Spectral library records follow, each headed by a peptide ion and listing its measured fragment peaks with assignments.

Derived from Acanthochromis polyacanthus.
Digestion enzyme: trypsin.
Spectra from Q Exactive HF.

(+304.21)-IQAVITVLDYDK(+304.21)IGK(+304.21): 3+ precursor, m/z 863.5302
(110.071,65), (124.086,45), (136.075,57) "imm. Y", (139.086,273), (141.102,173), (143.100,424)
(145.109,428), (147.107,330), (149.116,245), (157.096,58), (160.087,46), (161.110,155)
(162.094,59), (165.117,43), (175.118,182), (201.183,999), (203.183,151), (205.190,447)
(219.194,745), (221.194,49), (223.200,288), (262.152,44), (305.210,322) "tag ion", (313.187,42)
(418.296,354) "b1", (420.239,67), (451.312,171) "y1", (468.271,194), (508.342,255) "y2", (533.311,47)
(546.352,147) "b2", (617.387,219) "b3", (621.419,53) "y3", (643.336,49), (716.459,269) "b4", (829.538,80) "b5"
(1484.951,50)
Reliability: secure

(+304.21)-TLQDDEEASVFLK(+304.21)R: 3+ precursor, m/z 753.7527
(101.071,81) "imm. Q", (101.088,24), (102.055,107) "imm. E", (110.072,133), (112.087,28) "imm. R-NH3", (136.076,65)
(139.087,216), (141.093,46), (141.103,121), (143.100,304), (145.110,321), (147.108,206)
(149.116,246), (157.097,118), (158.105,24), (159.104,52), (160.088,58), (161.111,243)
(162.095,55), (163.098,67), (163.111,30), (165.117,116), (166.101,54), (175.119,401) "y1"
(187.144,64), (188.111,24), (201.183,999), (203.184,122), (205.190,459), (219.194,616)
(221.195,103), (223.201,280), (244.094,45), (259.093,39), (273.164,52), (305.210,239) "tag ion"
(322.191,36), (322.238,131), (323.223,56), (362.231,46), (368.225,51), (388.242,150)
(404.278,117), (406.256,190) "b1", (418.295,59), (451.315,185), (508.338,52), (519.341,115) "b2"
(607.419,28) "y2", (647.399,98) "b3", (691.902,24) "y9(2+)", (720.509,27) "y3", (762.429,95) "b4", (867.566,119) "y4"
(877.450,108) "b5", (966.641,58) "y5", (978.031,80), (978.514,94), (1006.512,73) "b6", (1053.674,97) "y6"
(1124.717,56) "y7", (1135.537,80) "b7", (1253.743,23) "y8", (1650.839,25)
Reliability: secure

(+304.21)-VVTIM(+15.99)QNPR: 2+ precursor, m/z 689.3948
(101.088,44), (110.071,39), (112.087,146) "imm. R-NH3", (139.087,167), (141.092,58), (141.102,183)
(143.100,366), (145.110,261), (147.108,213), (149.116,155), (157.097,38), (158.080,33)
(159.103,151), (160.088,408), (161.111,221), (162.094,184), (163.098,862), (163.111,63)
(165.117,64), (166.101,185), (175.119,193) "y1", (201.183,738), (203.128,34), (203.183,182)
(205.190,173), (219.194,399), (221.194,62), (223.199,102), (255.087,37), (255.145,213) "y2-NH3"
(272.173,214) "y2", (287.141,140), (304.227,106), (305.151,111), (305.210,305) "tag ion", (369.187,49) "y3-NH3"
(374.234,33), (376.284,162) "a1", (386.215,33) "y3", (404.218,56), (404.279,999) "b1", (451.313,39)
(503.347,217) "b2", (514.276,34) "y4", (548.373,36), (597.307,153) "y5-CH4SO", (604.396,42) "b3", (657.392,117) "p-CH4SO(2+)"
(710.389,52) "y6-CH4SO", (801.501,38), (811.445,243) "y7-CH4SO", (876.437,41), (910.510,586) "y8-CH4SO", (973.496,36)
(974.505,164) "y8", (975.543,61) "b6-NH3", (1009.576,695), (1073.580,246), (1074.591,279), (1095.595,106)
(1170.673,42), (1234.699,64)
Reliability: secure

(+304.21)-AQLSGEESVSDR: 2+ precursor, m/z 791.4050
(112.087,90) "imm. R-NH3", (139.087,126), (141.091,76), (141.103,148), (143.100,201), (145.110,198)
(147.108,188), (149.116,124), (157.096,49), (158.093,94) "y1-NH3", (159.104,130), (160.088,297)
(161.111,125), (162.095,96), (163.098,348), (165.118,96), (166.102,138), (175.119,999) "y1"
(201.183,643), (203.184,120), (205.191,162), (219.193,290), (221.195,73), (223.201,87)
(246.156,256), (290.144,52) "y2", (305.210,194) "tag ion", (348.254,78) "a1", (360.150,77) "y3-NH3", (376.247,693) "b1"
(377.175,48) "y3", (420.233,49), (476.308,60) "a2", (504.306,395) "b2", (563.278,225) "y5", (589.389,64) "a3"
(617.391,166) "b3", (674.301,52) "y6-H2O", (688.403,60), (689.395,180), (690.386,114), (692.318,128) "y6"
(704.425,74) "b4", (801.350,75), (878.381,124) "y8", (890.482,81) "b6", (965.416,300) "y9", (1019.530,97) "b7"
(1078.502,219) "y10", (1106.547,57) "b8", (1188.534,71) "y11-H2O", (1189.539,130) "y11-NH3", (1190.523,63), (1206.564,275) "y11"
(1259.565,52), (1277.598,816), (1279.524,206), (1363.628,122), (1364.609,91), (1407.691,77) "b11"
(1435.653,48), (1437.697,97), (1439.655,54), (1441.677,59)
Reliability: secure

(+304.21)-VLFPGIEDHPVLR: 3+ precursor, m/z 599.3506
(101.072,62), (102.055,88) "imm. E", (104.054,77), (110.072,999) "imm. H", (112.088,73) "imm. R-NH3", (136.076,439)
(139.087,167), (141.104,138), (143.100,277), (145.111,232), (147.108,189), (149.117,145)
(153.110,112), (155.082,284) "internal-PG", (157.097,83), (158.093,78) "y1-NH3", (159.104,59), (160.088,93)
(161.111,190), (162.095,69), (163.099,89), (165.118,89), (166.102,102), (175.119,647) "y1"
(197.129,85) "internal-PV", (201.183,593), (203.184,98), (205.191,197), (219.194,435), (221.195,72)
(223.201,132), (240.172,75), (253.095,89) "internal-DH", (268.166,92) "internal-PGI", (271.178,60) "y2-NH3", (288.204,69) "y2"
(305.210,333) "tag ion", (323.222,61), (376.284,72) "a1", (404.280,835) "b1", (418.296,302), (419.248,127)
(420.244,68), (426.771,115), (451.315,272), (484.324,480) "y4", (489.369,70) "a2", (512.237,75) "internal-PGIED"
(517.364,640) "b2", (575.345,63), (616.379,75), (621.386,558) "y5", (628.342,114), (636.438,78) "a3"
(664.433,284) "b3", (715.448,83), (736.411,123) "y6", (761.433,207), (786.486,217), (818.506,113) "b5"
(865.456,156) "y7", (899.569,94), (1035.562,122) "y9", (1132.606,153) "y10"
Reliability: secure